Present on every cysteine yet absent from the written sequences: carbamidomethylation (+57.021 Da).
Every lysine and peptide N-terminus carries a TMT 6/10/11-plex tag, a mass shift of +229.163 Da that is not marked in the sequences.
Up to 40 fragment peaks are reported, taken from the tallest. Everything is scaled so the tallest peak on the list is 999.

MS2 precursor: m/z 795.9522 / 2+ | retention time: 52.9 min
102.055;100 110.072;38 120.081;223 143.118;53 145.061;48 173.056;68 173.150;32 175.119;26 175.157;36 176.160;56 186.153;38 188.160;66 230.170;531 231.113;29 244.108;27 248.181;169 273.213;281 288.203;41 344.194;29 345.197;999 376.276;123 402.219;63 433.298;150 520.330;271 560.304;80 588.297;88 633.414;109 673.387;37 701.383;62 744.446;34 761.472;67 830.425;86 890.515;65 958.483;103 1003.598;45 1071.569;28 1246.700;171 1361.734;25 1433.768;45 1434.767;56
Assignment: N[Deamidated]GWLEQISGK (near certain, 99%)
Modifications: deamidation on N1 | Chemical formula: C66[13C]8H117N15[15N]2O21 | Protein match: Heterochromatin protein 1-binding protein 3 (Hp1bp3, Q3TEA8) | Neutral mass: 1589.890 Da
Annotated peaks:
- 345.197: b1
- 230.170: intact tag
- 520.330: y3
- 1246.700: y9
- 433.298: y2
- 376.276: y1
- 633.414: y4
- 958.483: b6
- 102.055: Imm-E
- 588.297: b3
- 830.425: b5
- 560.304: a3
- 761.472: y5
- 890.515: y6
- 402.219: b2
- 701.383: b4
- 145.061: internal SG
- 1003.598: y7
- 673.387: a4
- 744.446: y5-NH3
- 1071.569: b7
- 244.108: internal GW

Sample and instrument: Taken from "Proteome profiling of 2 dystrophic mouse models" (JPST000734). The analysed material came from Mus musculus. Recorded for this sample: strain: C57BL/6 background; material: tibialis anterior muscle; health: mixed: healthy and Duchenne muscular dystrophy models; multiplexed genotypes: wild type, mdx, mdx52 (3 mice each); fraction: IEF fraction 22. Cleavage enzyme: trypsin. The fragmentation method was HCD, and the measurements were made on Q Exactive.